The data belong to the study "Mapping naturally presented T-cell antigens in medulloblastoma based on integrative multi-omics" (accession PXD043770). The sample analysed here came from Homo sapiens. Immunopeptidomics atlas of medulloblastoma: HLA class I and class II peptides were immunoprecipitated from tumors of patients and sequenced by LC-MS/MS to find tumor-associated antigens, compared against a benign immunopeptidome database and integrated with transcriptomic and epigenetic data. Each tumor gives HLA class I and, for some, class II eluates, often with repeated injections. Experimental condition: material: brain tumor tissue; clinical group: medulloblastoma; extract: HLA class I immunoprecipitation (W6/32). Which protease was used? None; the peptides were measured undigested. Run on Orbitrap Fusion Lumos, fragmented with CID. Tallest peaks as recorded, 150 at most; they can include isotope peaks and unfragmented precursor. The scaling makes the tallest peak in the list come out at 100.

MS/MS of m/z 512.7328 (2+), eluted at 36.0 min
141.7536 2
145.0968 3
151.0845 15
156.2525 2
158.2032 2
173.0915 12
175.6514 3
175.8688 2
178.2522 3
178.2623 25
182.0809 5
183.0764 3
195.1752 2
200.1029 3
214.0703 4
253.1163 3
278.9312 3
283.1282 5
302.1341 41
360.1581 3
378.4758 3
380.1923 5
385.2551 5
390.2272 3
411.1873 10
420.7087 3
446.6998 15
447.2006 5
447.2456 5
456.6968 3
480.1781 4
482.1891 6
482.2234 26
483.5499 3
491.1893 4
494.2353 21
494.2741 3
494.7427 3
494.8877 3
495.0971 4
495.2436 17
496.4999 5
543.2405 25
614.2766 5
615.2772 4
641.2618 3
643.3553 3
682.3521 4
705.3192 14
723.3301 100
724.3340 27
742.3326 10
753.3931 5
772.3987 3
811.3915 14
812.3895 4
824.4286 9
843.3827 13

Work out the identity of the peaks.
a2 145.0968; b2 173.0915; y1 182.0809; int. AGA 200.1029; y2 283.1282; b3 302.1341; y4 411.1873; y5 482.2234; b6 543.2405; b7 614.2766; b7 isotope 615.2772; y8-18 705.3192; y8 723.3301; y8 isotope 724.3340; b9 742.3326; b10 843.3827

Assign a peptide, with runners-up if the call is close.
TAEPGSAGATY
Reliability: high, 99%

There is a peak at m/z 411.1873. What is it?
m/z 411.1873: y4, the last 4 residues (GATY), charge 1+.

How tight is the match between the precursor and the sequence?
Against the calculated m/z of 512.7327, the error is +0.1 ppm.

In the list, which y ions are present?
y1, y2, y4, y5 and y8.